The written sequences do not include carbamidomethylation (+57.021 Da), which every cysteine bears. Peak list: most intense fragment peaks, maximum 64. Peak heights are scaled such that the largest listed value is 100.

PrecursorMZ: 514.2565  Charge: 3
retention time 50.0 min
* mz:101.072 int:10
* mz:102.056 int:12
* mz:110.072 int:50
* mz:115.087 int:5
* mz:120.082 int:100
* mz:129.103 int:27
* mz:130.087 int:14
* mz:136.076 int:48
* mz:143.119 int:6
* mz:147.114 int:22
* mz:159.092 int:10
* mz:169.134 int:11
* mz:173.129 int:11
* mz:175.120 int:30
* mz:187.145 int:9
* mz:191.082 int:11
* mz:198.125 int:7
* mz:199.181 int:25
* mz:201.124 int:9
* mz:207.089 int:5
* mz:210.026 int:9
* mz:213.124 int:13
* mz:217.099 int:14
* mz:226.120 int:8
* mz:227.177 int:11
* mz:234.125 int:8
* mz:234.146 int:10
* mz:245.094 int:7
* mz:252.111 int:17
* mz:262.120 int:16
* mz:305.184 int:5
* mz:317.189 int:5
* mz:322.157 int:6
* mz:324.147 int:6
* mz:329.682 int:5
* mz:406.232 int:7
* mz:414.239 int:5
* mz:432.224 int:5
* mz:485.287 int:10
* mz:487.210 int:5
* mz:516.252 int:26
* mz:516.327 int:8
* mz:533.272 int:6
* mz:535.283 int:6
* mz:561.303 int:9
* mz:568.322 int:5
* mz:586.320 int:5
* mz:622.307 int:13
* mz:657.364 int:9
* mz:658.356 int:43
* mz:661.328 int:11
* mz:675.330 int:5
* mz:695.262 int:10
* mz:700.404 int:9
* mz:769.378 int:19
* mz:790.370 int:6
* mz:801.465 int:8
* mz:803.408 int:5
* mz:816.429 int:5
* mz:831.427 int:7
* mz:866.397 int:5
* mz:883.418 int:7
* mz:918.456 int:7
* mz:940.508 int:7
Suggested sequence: YWHNPGAFNHGLK
Confidence: 0.90
Theoretical neutral mass: 1539.7371 Da | Mass error: +6.8 ppm | Share of listed intensity explained: 36% | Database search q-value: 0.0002 | Residues whose order the peaks leave open: Y1-H3, P5-F8, N9-L12
Peak identities: imm H 110.07, imm F 120.08, y1-18 129.10, y1-17 130.09, imm Y 136.08, y1 147.11, imm W 159.09, int. PGA 226.12, a2 322.16, b3 487.21, y5 568.32, y9 940.51

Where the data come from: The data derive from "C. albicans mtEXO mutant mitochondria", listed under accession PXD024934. Sample source (organism): Candida albicans. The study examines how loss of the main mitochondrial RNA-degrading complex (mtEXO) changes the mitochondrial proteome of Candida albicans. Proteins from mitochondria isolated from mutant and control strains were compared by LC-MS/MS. Cleaved with trypsin. MS2 spectra: HCD, acquired on LTQ Orbitrap Elite.